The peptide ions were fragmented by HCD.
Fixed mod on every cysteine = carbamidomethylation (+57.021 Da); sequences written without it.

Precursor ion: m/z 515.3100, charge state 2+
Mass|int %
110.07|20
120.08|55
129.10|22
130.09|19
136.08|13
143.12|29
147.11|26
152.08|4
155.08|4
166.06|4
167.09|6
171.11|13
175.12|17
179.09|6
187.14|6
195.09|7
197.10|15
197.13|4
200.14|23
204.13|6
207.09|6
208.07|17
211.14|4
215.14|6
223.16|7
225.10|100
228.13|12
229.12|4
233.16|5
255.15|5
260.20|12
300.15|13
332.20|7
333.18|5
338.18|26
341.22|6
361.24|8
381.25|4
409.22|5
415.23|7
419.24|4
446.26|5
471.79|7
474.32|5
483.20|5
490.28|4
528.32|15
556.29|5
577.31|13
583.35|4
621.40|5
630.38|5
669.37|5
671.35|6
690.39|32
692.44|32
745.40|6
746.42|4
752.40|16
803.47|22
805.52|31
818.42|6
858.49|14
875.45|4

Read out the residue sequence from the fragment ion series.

The 2+ precursor at m/z 515.3100 corresponds to a neutral mass of 1028.605 Da.

With water plus a proton (19.018) as the starting point, the y ladder from the C-terminus reads:
y1 147.11: +128.09 = K
y2 260.20: +113.09 = L/I
y3 361.24: +101.04 = T
y4 474.32: +113.08 = L/I
y5 621.40: +147.08 = F
y6 692.44: +71.04 = A
y7 805.52: +113.08 = L/I
Step from the last y ion to MH+: 224.09 = possibly H + S (order not shown)

The b series is read from the N-terminus and starts from a proton (1.007):
b2 225.10: +224.09 = possibly H + S (order not shown)
b3 338.18: +113.08 = L/I
b4 409.22: +71.04 = A
b5 556.29: +147.07 = F
b6 669.37: +113.08 = L/I
Gap between the last b ion and the whole peptide (MH+, less water): 342.23 = residues left unassigned

Combined: [224.09 Da]LAFLTLK. These steps give only the mass of each gap. I and L are not distinguished.

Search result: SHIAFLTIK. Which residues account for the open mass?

224.09: SH, 224.091 by calculation
The whole peptide comes to 1028.602 Da, against 1028.605 measured.

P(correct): 0.99
Labelled peaks: 110.07 Imm-H, 120.08 Imm-F, 129.10 y1-H2O, 130.09 y1-NH3, 147.11 y1, 187.14 int LT-CO, 197.10 a2, 197.13 int LT-H2O, 207.09 b2-H2O, 215.14 int LT, 225.10 b2, 260.20 y2, 332.20 int IAF, 338.18 b3, 361.24 y3, 409.22 b4, 471.79 y8 2+, 474.32 y4, 556.29 b5, 621.40 y5, 669.37 b6, 692.44 y6, 752.40 b7-H2O, 805.52 y7